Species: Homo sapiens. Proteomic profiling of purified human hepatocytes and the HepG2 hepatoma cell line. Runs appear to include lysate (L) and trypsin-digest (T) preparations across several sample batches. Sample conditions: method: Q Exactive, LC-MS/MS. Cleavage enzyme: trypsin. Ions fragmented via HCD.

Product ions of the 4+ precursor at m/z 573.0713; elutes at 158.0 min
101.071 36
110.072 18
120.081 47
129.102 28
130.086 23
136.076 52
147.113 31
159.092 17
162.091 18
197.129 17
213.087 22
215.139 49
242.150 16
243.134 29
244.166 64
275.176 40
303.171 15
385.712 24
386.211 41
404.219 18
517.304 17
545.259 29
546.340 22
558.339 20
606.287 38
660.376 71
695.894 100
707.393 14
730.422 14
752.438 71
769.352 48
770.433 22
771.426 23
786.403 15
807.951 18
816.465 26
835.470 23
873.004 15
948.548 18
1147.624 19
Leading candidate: LESSQLQIAGLEHLRELQPK
Estimated confidence: 90%
Molecular formula: C100H169N29O32 | Monoisotopic mass: 2288.2488 Da | Error: +3.2 ppm | Protein match: Golgin subfamily B member 1 (GOLGB1, Q14789) | Protein positions: 1374-1393 | Organism: Homo sapiens
Marked peaks:
147.113: y1
244.166: y2
660.376: y11²⁺
695.894: y12²⁺
752.438: y13²⁺
816.465: y14²⁺
873.004: y15²⁺
243.134: b2
545.259: b5
786.403: b7
129.102: y1-H2O
130.086: y1-NH3
807.951: y14-NH3²⁺
215.139: a2
242.150: internal QL
101.071: imm. Q
110.072: imm. H